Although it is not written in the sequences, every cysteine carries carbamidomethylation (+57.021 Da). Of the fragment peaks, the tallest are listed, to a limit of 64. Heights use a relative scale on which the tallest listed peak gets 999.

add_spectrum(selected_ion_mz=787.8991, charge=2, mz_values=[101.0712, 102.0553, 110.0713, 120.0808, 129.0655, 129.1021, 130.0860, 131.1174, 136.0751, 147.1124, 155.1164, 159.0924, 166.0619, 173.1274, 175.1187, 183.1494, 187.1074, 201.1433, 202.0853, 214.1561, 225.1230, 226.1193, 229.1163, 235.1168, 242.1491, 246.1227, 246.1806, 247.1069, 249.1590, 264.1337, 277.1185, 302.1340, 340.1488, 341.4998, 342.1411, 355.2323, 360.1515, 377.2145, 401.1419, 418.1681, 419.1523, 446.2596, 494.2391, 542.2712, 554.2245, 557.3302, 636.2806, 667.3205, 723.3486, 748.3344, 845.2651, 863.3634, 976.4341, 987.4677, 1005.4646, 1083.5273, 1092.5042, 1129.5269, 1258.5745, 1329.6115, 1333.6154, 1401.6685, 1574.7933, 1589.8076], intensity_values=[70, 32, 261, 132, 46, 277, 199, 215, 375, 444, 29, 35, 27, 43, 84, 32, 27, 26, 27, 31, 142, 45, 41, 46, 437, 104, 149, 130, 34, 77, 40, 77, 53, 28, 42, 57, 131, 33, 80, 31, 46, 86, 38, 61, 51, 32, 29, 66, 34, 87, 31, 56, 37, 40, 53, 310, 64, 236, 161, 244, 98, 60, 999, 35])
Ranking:
1. LQLQSHVWDEAVK and a sodium ion in place of a proton (+21.982 Da), position not fixed by the fragments (confidence 0.90)
Assignments: imm(Q) 101.0712; imm(E) 102.0553; imm(H) 110.0713; y1-H2O 129.1021; y1-NH3 130.0860; y1 147.1124; imm(W) 159.0924; a2 214.1561; b2-NH3 225.1230; b2 242.1491; y2 246.1806; b3 355.2323; y4 446.2596; y8-H2O++ 494.2391; y11++ 667.3205; y8-H2O 987.4677; y8 1005.4646; y9 1092.5042; b9 1129.5269; b10 1258.5745; b11 1329.6115; prec 1574.7933

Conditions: The proteins underwent trypsin digestion. The mass spectrometer used for acquisition was Q Exactive. Peaks come from MaxQuant's processed lists, in which most multiply charged fragments are given as 1+.